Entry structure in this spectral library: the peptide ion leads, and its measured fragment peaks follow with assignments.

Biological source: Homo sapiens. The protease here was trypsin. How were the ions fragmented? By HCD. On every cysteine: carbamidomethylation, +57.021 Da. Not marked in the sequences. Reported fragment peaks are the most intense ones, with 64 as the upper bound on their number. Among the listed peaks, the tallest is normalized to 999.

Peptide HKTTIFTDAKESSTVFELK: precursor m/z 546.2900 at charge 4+
101.072:103
102.055:160 (imm. E)
110.072:320 (imm. H)
120.081:951 (imm. F)
129.103:999 (y1-H2O)
130.065:118
130.087:172 (y1-NH3)
136.076:321
141.103:156
143.118:117
147.113:290 (y1)
159.092:280
171.113:231
173.129:177
175.119:186
187.087:95
187.144:230
197.092:97
201.124:163
214.119:247
235.144:130
249.123:95
260.198:296 (y2)
266.161:114 (b2)
268.172:121
272.176:137
277.118:118
277.177:803
282.169:160 (b5-H2O²⁺)
286.140:317
300.170:92
328.200:124
341.705:142
350.711:422
357.213:92
529.347:159
531.289:133
531.530:137
531.777:91
536.308:441 (y4)
541.283:311
542.038:146 (parent-NH3⁴⁺)
544.266:162
581.342:159 (b5)
619.835:136 (y11²⁺)
625.799:200
630.357:184
635.379:157 (y5)
647.007:89
677.354:187 (y12²⁺)
679.386:89
688.354:250
712.880:201
727.871:410 (y13²⁺)
731.406:227
756.882:97
759.388:117
774.387:93 (b14²⁺)
791.410:291
801.405:393 (y14²⁺)
878.474:303
910.488:162 (y8)
988.462:202
1039.537:194 (y9)
Assignment confidence: firm, 99%

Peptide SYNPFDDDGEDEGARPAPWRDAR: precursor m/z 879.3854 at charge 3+
129.103:52
136.076:53 (imm. Y)
175.119:70 (y1)
223.108:673 (a2)
246.156:999 (y2)
251.103:348 (b2)
278.113:55 (internal-YN)
360.155:43 (internal-PFD)
365.146:122 (b3)
474.197:39 (internal-NPFD)
475.181:39 (internal-PFDD)
484.756:47 (y8²⁺)
590.209:74 (internal-PFDDD)
599.945:37
626.837:109 (y11²⁺)
638.288:69
638.624:95
682.352:55 (y12-H2O²⁺)
691.358:315 (y12²⁺)
698.350:42
724.291:37 (b6)
748.872:55 (y13²⁺)
752.003:86
755.860:38
758.006:626 (y20³⁺)
777.337:38
785.005:59
790.346:163
796.020:326 (y21³⁺)
829.396:36
832.899:57 (y15-H2O²⁺)
841.904:437 (y15²⁺)
850.366:34
869.923:45
873.379:81 (parent-H2O³⁺)
873.714:177 (parent-NH3³⁺)
890.408:45 (y16-H2O²⁺)
890.911:60 (y16-NH3²⁺)
891.306:49
899.417:172 (y16²⁺)
899.919:210 (y16²⁺ iso1)
948.422:68 (y17-NH3²⁺)
954.340:40 (b8)
956.929:221 (y17²⁺)
980.525:57
1005.429:51
1013.932:82
1014.441:151 (y18²⁺)
1058.444:34
1070.952:66
1078.966:41 (y19-H2O²⁺)
1087.980:80 (y19²⁺)
1106.479:40
1118.991:60
1127.500:184 (y20-H2O²⁺)
1127.999:354 (y20-NH3²⁺)
1136.505:528 (y20²⁺)
1152.559:43
1184.508:35
1185.017:66 (y21-NH3²⁺)
1187.490:53 (b21-NH3²⁺)
1193.529:81 (y21²⁺)
1196.000:338 (b21²⁺)
1267.595:44
Assignment confidence: firm, 99%

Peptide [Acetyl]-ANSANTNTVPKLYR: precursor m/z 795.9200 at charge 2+
101.071:68
102.055:206
114.055:52 (b1)
122.850:38
129.102:270
131.309:39
136.075:66 (imm. Y)
136.561:41
170.641:50
175.119:287 (y1)
184.071:44 (internal-NS-H2O)
201.123:45 (internal-TV)
202.083:55 (internal-NS)
216.098:63 (internal-NT)
226.118:57
228.098:253 (b2)
237.198:46
241.082:71
246.156:374
297.120:433 (b3-H2O)
307.898:44
315.129:250 (b3)
338.182:162 (y2)
355.235:75
368.156:411 (b4-H2O)
386.167:96 (b4)
431.191:45 (internal-NTNT)
443.907:39
451.267:212 (y3)
458.664:44
462.230:73
526.709:54
546.315:59 (y9²⁺)
555.807:45
591.269:155
601.258:60 (b6)
603.334:58 (y10²⁺)
603.835:71 (y10²⁺ iso1)
631.388:61
649.355:51
662.267:54
674.362:46
676.414:999 (y5)
682.369:60 (y12²⁺)
711.343:42
722.310:49
739.391:58 (y13²⁺)
739.896:59 (y13²⁺ iso1)
764.901:48
778.399:79
786.905:207 (parent-H2O²⁺)
787.403:470 (parent-NH3²⁺)
798.337:73 (b8-H2O)
843.931:54
876.530:83 (y7)
990.578:282 (y8)
1028.492:62
1091.617:231 (y9)
1103.033:48
1205.667:324 (y10)
1208.303:47
1247.624:60
1276.695:164 (y11)
1439.997:48
Assignment confidence: firm, 99%

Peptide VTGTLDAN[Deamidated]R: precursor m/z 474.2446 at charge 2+
127.087:134
128.107:195
129.102:167
130.086:59
138.092:50
143.118:59
147.113:60
155.082:140
155.118:36
158.093:95 (y1-NH3)
159.077:55 (internal-TG)
167.093:97
172.108:48
173.129:423 (a2)
175.119:591 (y1)
183.113:101 (b2-H2O)
187.108:47
199.181:49
201.124:186 (b2)
210.098:54
227.175:46
228.135:36
229.129:87
238.094:94
240.134:79 (b3-H2O)
242.113:47 (internal-TGT-H2O)
242.150:103
244.166:35
260.124:48 (internal-TGT)
268.130:92
271.176:95
273.120:36 (y2-NH3)
285.156:83
295.139:76
313.151:68
317.669:64
344.157:40 (y3-NH3)
349.126:70
361.183:390 (y3)
365.180:55 (y7-H2O²⁺)
415.705:61 (y8-H2O²⁺)
456.232:47
456.298:83
466.240:84
476.210:305 (y4)
482.309:47
483.312:74
537.279:89
579.361:117
580.364:207
589.294:268 (y5)
634.331:543
687.342:39
690.342:167 (y6)
709.421:40
716.373:42
729.353:120 (y7-H2O)
747.363:999 (y7)
772.430:45
777.313:52
792.402:74
830.400:109 (y8-H2O)
848.411:564 (y8)
858.394:58
Assignment confidence: firm, 99%